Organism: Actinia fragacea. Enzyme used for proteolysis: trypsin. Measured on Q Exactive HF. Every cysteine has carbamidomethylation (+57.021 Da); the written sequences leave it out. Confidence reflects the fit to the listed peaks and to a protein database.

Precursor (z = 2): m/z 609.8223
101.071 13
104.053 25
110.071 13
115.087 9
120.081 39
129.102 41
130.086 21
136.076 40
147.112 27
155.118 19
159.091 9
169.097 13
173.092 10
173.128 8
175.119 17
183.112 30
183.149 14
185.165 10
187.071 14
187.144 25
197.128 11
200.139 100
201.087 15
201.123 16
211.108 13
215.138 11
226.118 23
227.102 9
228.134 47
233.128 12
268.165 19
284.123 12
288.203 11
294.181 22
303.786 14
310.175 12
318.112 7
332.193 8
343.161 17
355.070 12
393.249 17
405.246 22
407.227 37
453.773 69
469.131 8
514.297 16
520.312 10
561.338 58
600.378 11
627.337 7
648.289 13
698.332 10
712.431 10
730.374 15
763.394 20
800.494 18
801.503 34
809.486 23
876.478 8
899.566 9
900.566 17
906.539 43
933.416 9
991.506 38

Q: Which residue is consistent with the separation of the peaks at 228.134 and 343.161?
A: Gap: 115.027 | Match: aspartate (D) | Residue mass: 115.027

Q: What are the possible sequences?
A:
- NLDLSDPAVFK, 99%

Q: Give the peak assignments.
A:
y1 147.112
y2 294.181
y3 393.249
y5 561.338
y7 763.394
y8 876.478
y9 991.506
b2 228.134
b3 343.161
y1-H2O 129.102
y1-NH3 130.086
b2-NH3 211.108
a2 200.139
int(PAV) 268.165
int(DPA) 284.123
immonium F 120.081
Another precursor seems to contribute: EAIPPVVPELR, 2+, precursor 610.36. Ions: y1 175.119, b2 201.087, y2 288.203, y4 514.297, y6 712.431, y7 809.486, y8 906.539